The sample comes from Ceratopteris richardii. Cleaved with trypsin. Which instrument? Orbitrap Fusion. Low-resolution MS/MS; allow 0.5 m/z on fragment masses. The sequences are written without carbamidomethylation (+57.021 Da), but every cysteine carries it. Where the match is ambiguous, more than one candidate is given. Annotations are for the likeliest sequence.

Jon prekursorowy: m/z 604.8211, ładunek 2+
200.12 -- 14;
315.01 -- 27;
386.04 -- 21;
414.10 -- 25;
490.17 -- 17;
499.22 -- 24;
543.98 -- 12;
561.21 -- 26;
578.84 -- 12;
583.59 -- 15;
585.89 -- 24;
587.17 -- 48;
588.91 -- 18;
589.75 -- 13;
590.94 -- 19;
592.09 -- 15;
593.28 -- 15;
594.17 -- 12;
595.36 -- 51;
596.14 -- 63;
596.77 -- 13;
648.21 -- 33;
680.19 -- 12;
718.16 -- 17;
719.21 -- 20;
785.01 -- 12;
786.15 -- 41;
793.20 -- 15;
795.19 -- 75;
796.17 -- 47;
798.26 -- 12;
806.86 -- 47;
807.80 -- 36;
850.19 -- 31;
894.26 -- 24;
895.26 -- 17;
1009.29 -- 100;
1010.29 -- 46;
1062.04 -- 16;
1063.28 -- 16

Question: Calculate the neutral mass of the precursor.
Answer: Computed: 1207.628 Da. Method: (m/z − 1.00728) × 2.

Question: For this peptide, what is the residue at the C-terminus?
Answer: It is lysine (K).

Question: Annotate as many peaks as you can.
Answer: 200.12 = b2 | 315.01 = b3 | 386.04 = a4 | 414.10 = b4 | 490.17 = y4 | 561.21 = y5 | 595.36 = parent-H2O++ | 648.21 = y6 | 719.21 = b7 | 795.19 = y7 | 796.17 = y7 isotope | 850.19 = b8 | 894.26 = y8 | 895.26 = y8 isotope | 1009.29 = y9 | 1010.29 = y9 isotope

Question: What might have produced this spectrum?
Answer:
1) AQDVFSAMLVK, probability 99%

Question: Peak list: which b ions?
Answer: b2, b3, b4, b7 and b8.